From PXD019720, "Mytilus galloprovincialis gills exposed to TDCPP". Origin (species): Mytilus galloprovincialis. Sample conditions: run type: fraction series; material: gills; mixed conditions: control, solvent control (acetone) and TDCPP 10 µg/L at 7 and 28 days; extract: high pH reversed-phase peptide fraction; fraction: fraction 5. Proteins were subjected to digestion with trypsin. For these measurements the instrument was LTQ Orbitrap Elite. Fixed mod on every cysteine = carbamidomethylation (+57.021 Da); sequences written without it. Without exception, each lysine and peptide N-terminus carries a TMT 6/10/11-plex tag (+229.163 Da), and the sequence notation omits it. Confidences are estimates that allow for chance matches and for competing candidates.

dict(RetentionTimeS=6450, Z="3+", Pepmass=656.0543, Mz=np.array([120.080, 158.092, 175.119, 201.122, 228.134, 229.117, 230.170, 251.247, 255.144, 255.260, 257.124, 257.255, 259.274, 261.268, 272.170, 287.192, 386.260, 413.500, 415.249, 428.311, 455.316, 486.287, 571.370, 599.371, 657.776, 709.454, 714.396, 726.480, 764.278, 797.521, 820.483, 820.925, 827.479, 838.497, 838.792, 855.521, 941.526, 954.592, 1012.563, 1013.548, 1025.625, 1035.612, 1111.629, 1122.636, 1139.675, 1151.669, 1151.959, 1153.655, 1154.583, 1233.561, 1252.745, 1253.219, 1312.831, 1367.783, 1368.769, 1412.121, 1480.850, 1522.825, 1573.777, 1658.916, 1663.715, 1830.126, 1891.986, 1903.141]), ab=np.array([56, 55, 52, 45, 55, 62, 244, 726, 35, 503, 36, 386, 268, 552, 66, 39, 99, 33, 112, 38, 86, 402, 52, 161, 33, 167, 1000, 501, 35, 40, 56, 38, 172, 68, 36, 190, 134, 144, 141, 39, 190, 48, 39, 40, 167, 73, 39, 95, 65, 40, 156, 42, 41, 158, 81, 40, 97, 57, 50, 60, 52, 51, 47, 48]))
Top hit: GGAALDLNAVEPKPR
ID confidence: secure
Calculated monoisotopic mass: 1965.1413 Da
Precursor error: -0.1 ppm
Explained intensity: 55%
Bonds covered: 12 of 14
Protein: Dynein heavy chain, axonemal (MGAL_10B085544, A0A8B6FT09)
Protein's organism: Mytilus galloprovincialis
Precursor neutral mass: 1965.141 Da
Peaks accounted for:
mz,ion
175.119,y1 +R
272.170,y2 +P
726.480,y4 +PK
855.521,y5 +E
954.592,y6 +V
1025.625,y7 +A
1139.675,y8 +N
1252.745,y9 +L
1367.783,y10 +D
1480.850,y11 +L
287.192,b1 +G
415.249,b3 +GA
486.287,b4 +A
599.371,b5 +L
714.396,b6 +D
827.479,b7 +L
941.526,b8 +N
1012.563,b9 +A
1111.629,b10 +V
158.092,y1-NH3
255.144,y2-NH3
709.454,y4-NH3
838.497,y5-NH3
1122.636,y8-NH3
201.122,int. LD-CO
228.134,int. LN
229.117,int. LD
455.316,int. PK
230.170,whole tag